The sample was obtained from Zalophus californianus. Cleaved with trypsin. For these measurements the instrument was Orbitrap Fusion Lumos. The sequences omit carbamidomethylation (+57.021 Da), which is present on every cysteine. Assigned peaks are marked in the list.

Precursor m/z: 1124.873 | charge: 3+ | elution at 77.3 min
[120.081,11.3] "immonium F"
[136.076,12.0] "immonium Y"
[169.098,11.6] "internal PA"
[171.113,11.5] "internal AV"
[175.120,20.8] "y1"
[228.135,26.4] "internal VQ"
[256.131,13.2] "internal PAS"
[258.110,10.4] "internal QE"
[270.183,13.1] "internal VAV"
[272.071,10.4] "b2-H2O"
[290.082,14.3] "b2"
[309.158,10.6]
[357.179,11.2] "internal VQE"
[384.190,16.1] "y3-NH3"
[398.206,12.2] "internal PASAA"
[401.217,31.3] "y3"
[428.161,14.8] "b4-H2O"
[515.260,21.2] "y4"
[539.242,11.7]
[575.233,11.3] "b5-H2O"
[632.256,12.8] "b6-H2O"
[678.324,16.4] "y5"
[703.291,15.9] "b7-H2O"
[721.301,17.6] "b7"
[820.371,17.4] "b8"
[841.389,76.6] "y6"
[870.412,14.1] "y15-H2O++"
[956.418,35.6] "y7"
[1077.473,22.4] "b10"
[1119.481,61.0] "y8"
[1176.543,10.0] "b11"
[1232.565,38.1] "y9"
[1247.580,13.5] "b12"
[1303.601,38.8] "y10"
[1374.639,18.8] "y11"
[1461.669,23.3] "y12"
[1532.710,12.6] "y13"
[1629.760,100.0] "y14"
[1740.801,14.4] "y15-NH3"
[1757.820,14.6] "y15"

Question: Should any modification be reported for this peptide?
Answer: No, none to report.

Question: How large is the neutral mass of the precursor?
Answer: 3371.597 Da = 3 × (m/z − 1.00728).

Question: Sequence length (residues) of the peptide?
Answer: Number of residues: 31.

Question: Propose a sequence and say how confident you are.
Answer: ECVGFGAVQEVAVGLVQPASAALYDYYNPER (0.99)

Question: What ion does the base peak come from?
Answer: The signal at m/z 1629.760 corresponds to y14, namely the last 14 residues (PASAALYDYYNPER), charge 1+.

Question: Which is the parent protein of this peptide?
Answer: Complement C4-B-like (LOC113927201, A0A6J2DQU4), residues 1532 to 1562.